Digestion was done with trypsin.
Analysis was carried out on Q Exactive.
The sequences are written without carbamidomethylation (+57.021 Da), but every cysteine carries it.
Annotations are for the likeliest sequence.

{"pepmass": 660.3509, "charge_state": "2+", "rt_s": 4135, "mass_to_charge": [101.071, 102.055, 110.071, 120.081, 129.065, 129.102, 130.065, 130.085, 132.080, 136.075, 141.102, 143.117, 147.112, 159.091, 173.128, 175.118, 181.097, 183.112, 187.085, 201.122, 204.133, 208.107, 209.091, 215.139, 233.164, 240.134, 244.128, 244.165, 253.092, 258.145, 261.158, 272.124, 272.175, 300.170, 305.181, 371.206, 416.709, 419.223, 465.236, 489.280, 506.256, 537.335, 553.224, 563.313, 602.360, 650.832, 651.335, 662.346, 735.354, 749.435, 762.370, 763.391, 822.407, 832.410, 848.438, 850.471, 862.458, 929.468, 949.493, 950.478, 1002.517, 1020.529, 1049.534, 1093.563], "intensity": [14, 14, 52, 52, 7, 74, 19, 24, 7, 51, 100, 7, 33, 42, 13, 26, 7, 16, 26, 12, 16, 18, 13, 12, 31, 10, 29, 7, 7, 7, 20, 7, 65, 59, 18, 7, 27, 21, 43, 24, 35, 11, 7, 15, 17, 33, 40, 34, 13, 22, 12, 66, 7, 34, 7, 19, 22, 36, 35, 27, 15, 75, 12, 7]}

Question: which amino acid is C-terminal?
Lysine, K.

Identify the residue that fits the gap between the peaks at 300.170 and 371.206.
The residue matching the gap of 71.036 is alanine (A), residue mass 71.037.

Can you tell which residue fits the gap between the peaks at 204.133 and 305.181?
Observed difference: 101.048. Matching residue: threonine (T). Residue mass: 101.048.

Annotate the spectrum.
y1-H2O+ (129.102), y1-NH3+ (130.085), y1+ (147.112), W immonium (159.091), y2+ (204.133), int ASV-H2O (240.134), int GVS (244.128), int ASV (258.145), a2+ (272.175), b2+ (300.170), y3+ (305.181), b3+ (371.206), y4+ (419.223), y5+ (506.256), y7+ (662.346), y8+ (763.391), y9+ (862.458), y10+ (949.493), y11-H2O+ (1002.517), y11+ (1020.529)

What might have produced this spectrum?
- LWASVTGVSNTGK, high

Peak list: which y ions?
y1, y2, y3, y4, y5, y7, y8, y9, y10 and y11.

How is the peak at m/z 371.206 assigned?
You are looking at b3+ at m/z 371.206, which corresponds to the first 3 residues (LWA), charge 1+.

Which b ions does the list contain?
b2 and b3.

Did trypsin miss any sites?
Missed cleavages: none.